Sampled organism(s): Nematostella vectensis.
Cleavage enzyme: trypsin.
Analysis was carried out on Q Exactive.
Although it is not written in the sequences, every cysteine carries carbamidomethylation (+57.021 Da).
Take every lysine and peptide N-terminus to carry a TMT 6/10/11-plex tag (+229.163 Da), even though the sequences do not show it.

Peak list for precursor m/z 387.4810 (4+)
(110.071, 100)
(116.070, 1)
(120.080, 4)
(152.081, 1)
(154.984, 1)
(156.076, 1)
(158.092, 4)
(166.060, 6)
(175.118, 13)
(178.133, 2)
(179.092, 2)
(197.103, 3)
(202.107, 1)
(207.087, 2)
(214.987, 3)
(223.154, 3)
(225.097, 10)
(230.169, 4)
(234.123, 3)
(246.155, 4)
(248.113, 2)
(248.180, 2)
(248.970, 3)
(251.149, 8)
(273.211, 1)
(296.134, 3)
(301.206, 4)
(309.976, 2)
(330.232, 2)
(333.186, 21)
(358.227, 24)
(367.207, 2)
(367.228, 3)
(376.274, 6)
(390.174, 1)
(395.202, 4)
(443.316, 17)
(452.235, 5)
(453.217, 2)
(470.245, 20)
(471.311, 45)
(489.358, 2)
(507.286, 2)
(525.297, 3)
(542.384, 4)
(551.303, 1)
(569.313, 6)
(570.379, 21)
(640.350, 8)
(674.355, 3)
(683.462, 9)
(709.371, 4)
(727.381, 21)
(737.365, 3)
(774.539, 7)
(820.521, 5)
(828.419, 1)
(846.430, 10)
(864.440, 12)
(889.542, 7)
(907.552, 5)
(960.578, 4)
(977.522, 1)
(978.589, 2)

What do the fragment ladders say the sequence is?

The precursor sits at m/z 387.4810 with charge 4+, so the neutral mass is 1545.895 Da.

y series, reading in from the C-terminus, initial value water plus a proton (19.018):
y1 175.118: +156.100 = R
y2 246.155: +71.037 = A
y3 333.186: +87.031 = S
y4 470.245: +137.059 = H
y5 569.313: +99.068 = V
y6 640.350: +71.037 = A
y7 727.381: +87.031 = S
y8 864.440: +137.059 = H
y9 977.522: +113.082 = L/I
Mass difference, last y ion to MH+: 569.38 = a stretch of undetermined residues

Take a proton (1.007) as the start and read the b series from the N-terminus:
b1 301.206: +300.199 = A with the terminal +229.16
b2 358.227: +57.021 = G
b3 471.311: +113.084 = L/I
b4 570.379: +99.068 = V
b5 683.462: +113.083 = L/I
b6 820.521: +137.059 = H
b7 907.552: +87.031 = S
b8 978.589: +71.037 = A

The spectrum matches AGLVLHSAVHSAR, whose calculated mass is 1545.894 Da. The masses do not tell L from I, so that choice is not read from the ladders.

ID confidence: 99%
Identified fragments: 110.071 [imm(H)], 158.092 [y1-NH3], 175.118 [y1], 197.103 [int HS-CO], 207.087 [int HS-H2O], 223.154 [int LH-CO], 225.097 [int HS], 230.169 [intact tag], 246.155 [y2], 251.149 [int LH], 273.211 [a1], 296.134 [int HSA], 301.206 [b1], 330.232 [a2], 333.186 [y3], 358.227 [b2], 395.202 [int HSAV], 443.316 [a3], 452.235 [y4-H2O], 453.217 [y4-NH3], 470.245 [y4], 471.311 [b3], 542.384 [a4], 551.303 [y5-H2O], 569.313 [y5], 570.379 [b4], 640.350 [y6], 683.462 [b5], 709.371 [y7-H2O], 727.381 [y7], 820.521 [b6], 846.430 [y8-H2O], 864.440 [y8], 889.542 [b7-H2O], 907.552 [b7], 960.578 [b8-H2O], 977.522 [y9], 978.589 [b8]